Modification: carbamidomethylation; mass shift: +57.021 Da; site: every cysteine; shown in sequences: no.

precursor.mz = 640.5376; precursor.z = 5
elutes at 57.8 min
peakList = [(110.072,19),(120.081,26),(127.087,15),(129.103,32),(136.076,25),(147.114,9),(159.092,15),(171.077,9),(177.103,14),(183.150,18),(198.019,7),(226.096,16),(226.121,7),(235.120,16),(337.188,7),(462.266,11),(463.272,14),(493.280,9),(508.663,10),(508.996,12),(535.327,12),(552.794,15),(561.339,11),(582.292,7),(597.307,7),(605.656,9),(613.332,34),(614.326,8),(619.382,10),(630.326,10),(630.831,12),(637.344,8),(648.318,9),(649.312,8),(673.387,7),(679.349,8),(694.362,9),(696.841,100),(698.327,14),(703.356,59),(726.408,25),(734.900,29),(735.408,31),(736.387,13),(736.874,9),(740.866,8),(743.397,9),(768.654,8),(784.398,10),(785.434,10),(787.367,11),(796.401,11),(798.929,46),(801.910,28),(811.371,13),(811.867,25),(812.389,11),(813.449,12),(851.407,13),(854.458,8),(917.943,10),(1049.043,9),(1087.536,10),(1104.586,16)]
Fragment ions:
immonium H	110.072
b2-NH3++	120.081
y1-H2O	129.103
y1	147.114
y3-H2O++	159.092
b3-H2O++	177.103
int(QP)	226.121
int(HP)	235.120
int(PGPLQ)	493.280
b10++	552.794
b5	613.332
y12++	648.318
y6	679.349
y13++	696.841
b6	726.408
b14++	734.900
b14++ 13C	735.408
b15++	798.929
y15++	801.910
b7	813.449
y8	851.407
y10	1087.536
b10	1104.586
Suggested sequence: RVDLELSPGHPGPLQPIPHAHVDGALCTSK
Conf.: good
Chemical formula: C140H224N42O42S
Explained intensity: 51%
Bond coverage: 12 of 29
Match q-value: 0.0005
From protein: Hemopexin (HPX, A0ABM5FVJ0)
Species: Pogona vitticeps

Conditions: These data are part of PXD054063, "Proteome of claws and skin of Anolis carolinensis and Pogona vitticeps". Organisms in this study: Anolis carolinensis and Pogona vitticeps. Sample conditions: material: back skin. Proteins were proteolysed with trypsin. Data were collected with HCD fragmentation on Orbitrap Exploris 480.